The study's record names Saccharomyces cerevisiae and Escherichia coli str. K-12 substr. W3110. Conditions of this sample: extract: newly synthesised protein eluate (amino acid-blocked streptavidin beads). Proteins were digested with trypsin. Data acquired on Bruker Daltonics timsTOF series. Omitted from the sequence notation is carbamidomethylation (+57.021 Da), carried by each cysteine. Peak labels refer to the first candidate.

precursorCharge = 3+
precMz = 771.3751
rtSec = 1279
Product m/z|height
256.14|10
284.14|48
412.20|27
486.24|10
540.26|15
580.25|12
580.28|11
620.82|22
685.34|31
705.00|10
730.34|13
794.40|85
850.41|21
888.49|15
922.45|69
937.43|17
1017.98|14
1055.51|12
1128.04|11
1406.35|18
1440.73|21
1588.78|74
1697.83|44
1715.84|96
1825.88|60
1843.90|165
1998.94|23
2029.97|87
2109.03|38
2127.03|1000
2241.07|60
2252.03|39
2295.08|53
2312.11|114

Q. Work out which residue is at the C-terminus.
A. Residue: lysine (K).

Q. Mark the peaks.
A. 888.49: y8, 620.82: y11 2+ +THN, 685.34: y12 2+ +E, 1440.73: y13 +A, 794.40: y14 2+ +F, 1715.84: y15 +Q, 1843.90: y16 +Q, 922.45: y16 2+, 2029.97: y17 +W, 2127.03: y18 +P, 2241.07: y19 +N, 1697.83: y15-H2O, 1825.88: y16-H2O, 1055.51: y18-NH3 2+, 580.25: b5-NH3, 2312.11: parent, 284.14: int PW, 412.20: int PWQ, 540.26: int PWQQ

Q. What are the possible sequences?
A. ANPWQQFAETHNKGDRVEGK
How sure: 0.99
Lower-ranked matches: -

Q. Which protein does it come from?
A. Small ribosomal subunit protein bS1 (rpsA, P0AG69, Escherichia coli), residues 351 to 370.

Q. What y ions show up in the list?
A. y8, y11, y12, y13, y14, y15, y16, y17, y18 and y19.

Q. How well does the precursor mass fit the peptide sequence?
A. The error is -2.6 ppm relative to the theoretical m/z of 771.3771.

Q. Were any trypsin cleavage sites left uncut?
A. Yes, 2; the enzyme did not cut after K13 and R16.